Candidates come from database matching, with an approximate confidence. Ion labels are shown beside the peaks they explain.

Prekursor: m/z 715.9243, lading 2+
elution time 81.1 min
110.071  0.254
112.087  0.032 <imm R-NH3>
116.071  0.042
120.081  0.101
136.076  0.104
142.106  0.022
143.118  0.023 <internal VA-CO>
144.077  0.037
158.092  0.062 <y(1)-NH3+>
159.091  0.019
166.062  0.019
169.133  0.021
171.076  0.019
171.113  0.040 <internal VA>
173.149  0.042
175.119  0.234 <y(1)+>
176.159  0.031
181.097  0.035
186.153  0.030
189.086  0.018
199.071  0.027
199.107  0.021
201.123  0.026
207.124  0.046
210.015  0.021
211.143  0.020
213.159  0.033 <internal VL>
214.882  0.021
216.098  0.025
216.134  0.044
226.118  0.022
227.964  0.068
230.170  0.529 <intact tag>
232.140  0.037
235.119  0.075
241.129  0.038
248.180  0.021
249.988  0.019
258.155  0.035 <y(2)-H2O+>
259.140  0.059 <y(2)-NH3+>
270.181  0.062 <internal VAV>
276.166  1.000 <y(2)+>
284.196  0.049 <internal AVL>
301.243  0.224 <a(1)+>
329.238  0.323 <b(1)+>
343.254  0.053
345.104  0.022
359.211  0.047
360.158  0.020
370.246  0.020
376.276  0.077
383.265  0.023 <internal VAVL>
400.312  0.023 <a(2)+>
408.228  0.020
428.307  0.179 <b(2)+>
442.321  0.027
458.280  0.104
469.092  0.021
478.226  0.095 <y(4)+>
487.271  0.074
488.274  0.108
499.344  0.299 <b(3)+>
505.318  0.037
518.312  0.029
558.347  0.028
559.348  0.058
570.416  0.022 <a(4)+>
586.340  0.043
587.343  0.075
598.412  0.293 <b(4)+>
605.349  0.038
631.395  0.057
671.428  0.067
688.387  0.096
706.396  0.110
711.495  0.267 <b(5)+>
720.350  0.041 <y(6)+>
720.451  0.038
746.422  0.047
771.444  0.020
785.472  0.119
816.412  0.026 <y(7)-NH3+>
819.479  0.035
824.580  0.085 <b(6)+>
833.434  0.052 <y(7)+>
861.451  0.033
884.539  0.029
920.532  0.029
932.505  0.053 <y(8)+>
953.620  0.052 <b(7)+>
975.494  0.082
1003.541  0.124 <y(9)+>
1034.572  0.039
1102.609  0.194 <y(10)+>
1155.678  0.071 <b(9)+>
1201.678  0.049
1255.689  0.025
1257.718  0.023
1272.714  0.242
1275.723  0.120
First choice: [TMT6plex]-VVAVLLESDTR
How sure: 0.99
Mods: a TMT 6/10/11-plex tag on the N-terminus; Precursor error: -0.2 ppm; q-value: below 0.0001

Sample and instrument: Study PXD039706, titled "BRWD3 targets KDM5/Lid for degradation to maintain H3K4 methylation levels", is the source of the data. Species: Drosophila melanogaster. Conditions of this sample: material: embryos; time: 18-24 h after egg laying; extract: anti-HA immunoprecipitation; mixed conditions: BRWD3-HA IP and Oregon-R control IP, 3 replicates each. The protease here was trypsin. Measured on Orbitrap Fusion (HCD).